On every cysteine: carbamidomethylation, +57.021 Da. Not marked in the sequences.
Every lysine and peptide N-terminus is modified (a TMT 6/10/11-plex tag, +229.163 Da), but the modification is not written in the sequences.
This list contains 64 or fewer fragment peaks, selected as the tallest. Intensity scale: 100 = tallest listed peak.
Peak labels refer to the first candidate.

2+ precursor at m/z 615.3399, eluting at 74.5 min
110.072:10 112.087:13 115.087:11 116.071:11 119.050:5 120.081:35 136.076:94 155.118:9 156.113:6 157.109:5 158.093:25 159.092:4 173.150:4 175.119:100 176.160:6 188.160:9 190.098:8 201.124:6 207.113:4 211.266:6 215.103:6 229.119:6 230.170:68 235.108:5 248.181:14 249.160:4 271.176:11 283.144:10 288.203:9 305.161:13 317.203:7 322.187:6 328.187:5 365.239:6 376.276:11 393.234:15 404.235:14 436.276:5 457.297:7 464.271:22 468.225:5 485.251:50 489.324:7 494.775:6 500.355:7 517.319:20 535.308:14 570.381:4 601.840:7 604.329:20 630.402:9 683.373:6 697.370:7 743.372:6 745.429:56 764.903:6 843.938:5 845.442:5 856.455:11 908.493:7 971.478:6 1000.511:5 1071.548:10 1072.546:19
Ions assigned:
* 112.087 = immonium R-NH3
* 120.081 = immonium F
* 136.076 = immonium Y
* 157.109 = y1-H2O
* 158.093 = y1-NH3
* 175.119 = y1
* 201.124 = internal SI
* 229.119 = internal LD
* 230.170 = whole tag
* 305.161 = y2-NH3
* 317.203 = b1
* 322.187 = y2
* 404.235 = b2
* 468.225 = y3-NH3
* 485.251 = y3
* 489.324 = a3
* 517.319 = b3
* 630.402 = b4
* 745.429 = b5
* 908.493 = b6
Interpretation: SSILDYFR [high, 99%]
Modifications: only the fixed ones
Monoisotopic mass: 1228.6655 Da
Error: -0.2 ppm
Explained intensity: 60%
Cleavages seen: 7 of 7
Residues the ladder does not order: none

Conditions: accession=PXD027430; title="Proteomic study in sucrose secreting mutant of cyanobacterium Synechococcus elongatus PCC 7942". Species sampled: Synechococcus elongatus PCC 7942 = FACHB-805. Sample details: strain: PCC 7942. Enzyme used for proteolysis: trypsin. The peptides were measured on Q Exactive HF.